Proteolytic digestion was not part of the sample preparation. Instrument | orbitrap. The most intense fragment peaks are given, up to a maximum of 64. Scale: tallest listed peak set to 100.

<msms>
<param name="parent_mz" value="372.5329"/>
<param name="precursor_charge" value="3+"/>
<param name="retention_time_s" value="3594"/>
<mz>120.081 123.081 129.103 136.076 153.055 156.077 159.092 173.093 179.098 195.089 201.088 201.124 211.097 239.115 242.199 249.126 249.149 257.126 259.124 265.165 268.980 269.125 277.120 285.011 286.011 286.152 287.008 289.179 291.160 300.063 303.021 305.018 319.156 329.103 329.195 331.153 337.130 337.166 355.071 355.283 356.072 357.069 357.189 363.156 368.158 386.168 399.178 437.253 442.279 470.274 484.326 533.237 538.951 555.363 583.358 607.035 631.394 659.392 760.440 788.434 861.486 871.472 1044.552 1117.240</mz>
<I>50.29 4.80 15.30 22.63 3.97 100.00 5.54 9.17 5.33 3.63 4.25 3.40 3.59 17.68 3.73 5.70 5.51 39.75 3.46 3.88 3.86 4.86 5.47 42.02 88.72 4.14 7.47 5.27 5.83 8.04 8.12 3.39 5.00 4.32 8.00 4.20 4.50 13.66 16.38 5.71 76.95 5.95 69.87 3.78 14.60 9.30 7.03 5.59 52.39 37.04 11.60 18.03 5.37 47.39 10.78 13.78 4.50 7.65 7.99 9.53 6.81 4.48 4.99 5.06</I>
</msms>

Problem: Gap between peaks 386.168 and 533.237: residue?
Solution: The observed gap, 147.069, agrees with the residue mass of phenylalanine (F), 147.068.

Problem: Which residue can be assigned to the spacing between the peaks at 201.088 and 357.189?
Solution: The peaks are 156.101 apart, matching arginine (R) with residue mass 156.101.

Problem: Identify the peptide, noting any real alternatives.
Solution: {"AERIIFETH": "99%"}

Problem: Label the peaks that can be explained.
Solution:
| m/z | ion |
|---|---|
| 156.077 | y1 |
| 257.126 | y2 |
| 386.168 | y3 |
| 533.237 | y4 |
| 1044.552 | y8 |
| 201.088 | b2 |
| 357.189 | b3 |
| 179.098 | b3^2 |
| 470.274 | b4 |
| 583.358 | b5 |
| 239.115 | y2-H2O |
| 368.158 | y3-H2O |
| 173.093 | a2 |
| 329.195 | a3 |
| 442.279 | a4 |
| 555.363 | a5 |
| 120.081 | imm(F) |

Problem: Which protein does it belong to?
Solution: Receptor activity-modifying protein 2 (RAMP2, O60895), residues 116 to 124.